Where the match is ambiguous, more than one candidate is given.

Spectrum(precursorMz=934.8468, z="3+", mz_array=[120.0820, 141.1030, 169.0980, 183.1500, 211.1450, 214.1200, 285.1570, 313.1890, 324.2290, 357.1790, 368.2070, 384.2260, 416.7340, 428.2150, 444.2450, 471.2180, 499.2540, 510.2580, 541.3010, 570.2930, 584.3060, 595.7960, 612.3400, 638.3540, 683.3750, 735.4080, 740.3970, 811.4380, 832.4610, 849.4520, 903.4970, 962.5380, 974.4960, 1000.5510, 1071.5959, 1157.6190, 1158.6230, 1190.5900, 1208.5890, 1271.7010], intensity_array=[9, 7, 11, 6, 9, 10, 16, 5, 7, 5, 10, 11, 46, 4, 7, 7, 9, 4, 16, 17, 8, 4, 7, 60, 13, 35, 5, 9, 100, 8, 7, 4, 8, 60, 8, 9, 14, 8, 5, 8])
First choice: AAAAVDAIGAYFSPLILSAPAPPPPPAEK
How sure: 0.99
Other candidates: none
Formula: C132H204N30O37; Monoisotopic mass: 2801.5004 Da; Mass error: +6.5 ppm; Precursor neutral mass: 2801.519 Da
Explained peaks: Imm-F at 120.0820 | internal-AP-CO at 141.1030 | internal-AP at 169.0980 | internal-PL-CO at 183.1500 | internal-PL at 211.1450 | b3 at 214.1200 | b4 at 285.1570 | internal-AAAV at 313.1890 | internal-PLI at 324.2290 | internal-AAVD at 357.1790 | y7^2 at 368.2070 | b5 at 384.2260 | y8^2 at 416.7340 | y4 at 444.2450 | b6 at 499.2540 | y5 at 541.3010 | b7 at 570.2930 | y6 at 638.3540 | b8 at 683.3750 | y7 at 735.4080 | b9 at 740.3970 | b10 at 811.4380 | y8 at 832.4610 | y9 at 903.4970 | b11 at 974.4960 | y10 at 1000.5510 | y11 at 1071.5959 | y12 at 1158.6230 | b13-H2O at 1190.5900 | y13 at 1271.7010

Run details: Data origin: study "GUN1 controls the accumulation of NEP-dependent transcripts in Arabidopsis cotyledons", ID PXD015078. Sample from Arabidopsis thaliana. The sample: strain: Col-0; genotype: wild type; material: seedlings (cotyledons); treatment: lincomycin; time: 6 days after sowing; extract: soluble protein fraction. Digestion was done with trypsin. The measurements were made on Q Exactive.